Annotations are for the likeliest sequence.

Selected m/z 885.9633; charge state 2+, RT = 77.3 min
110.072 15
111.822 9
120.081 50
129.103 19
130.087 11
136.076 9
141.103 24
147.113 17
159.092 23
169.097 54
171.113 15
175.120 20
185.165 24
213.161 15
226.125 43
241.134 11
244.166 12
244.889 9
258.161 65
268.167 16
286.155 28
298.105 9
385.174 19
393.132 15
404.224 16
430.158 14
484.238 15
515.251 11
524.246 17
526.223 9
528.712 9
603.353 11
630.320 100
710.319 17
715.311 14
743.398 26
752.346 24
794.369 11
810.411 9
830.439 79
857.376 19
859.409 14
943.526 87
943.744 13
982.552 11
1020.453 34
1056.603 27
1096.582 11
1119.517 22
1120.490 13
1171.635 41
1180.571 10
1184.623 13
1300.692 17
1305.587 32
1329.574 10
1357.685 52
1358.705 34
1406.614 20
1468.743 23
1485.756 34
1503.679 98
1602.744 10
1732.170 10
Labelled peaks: 175.120 (y1), 404.224 (y4), 630.320 (y6), 743.398 (y7), 830.439 (y8), 943.526 (y9), 1056.603 (y10), 1171.635 (y11), 1300.692 (y12), 1357.685 (y13), 1485.756 (y14), 286.155 (b2), 715.311 (b6), 515.251 (y5-18), 1468.743 (y14-17), 258.161 (a2), 385.174 (int(PEGT)), 430.158 (int(QGED)), 159.092 (Imm-W)
Peptide call: WVQGEDILSLPEGTAR, probability 90%
Precursor error: +9.7 ppm; Explained intensity: 44%; Cleavages seen: 11 of 15; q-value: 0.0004; Protein: Polyunsaturated fatty acid lipoxygenase ALOX12 (ALOX12, P18054); Species: Homo sapiens
Further peaks fit a co-eluting peptide: APVPTGEVYFADSFDR/2 at m/z 885.93, with 169.097 (b2), 268.167 (b3), 524.246 (y4), 857.376 (y7), 1119.517 (y9), 1503.679 (y13), 1602.744 (y14)

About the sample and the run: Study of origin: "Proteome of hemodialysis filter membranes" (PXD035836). The sample comes from Homo sapiens. The sample: material: hemodialysis membrane eluate; clinical group: end stage renal disease; treatment: hemodialysis; extract: chaotropic buffer elution; time: day 5; method: Orbitrap Exploris 480 with FAIMS. For digestion, trypsin was used. Ion dissociation was performed by HCD.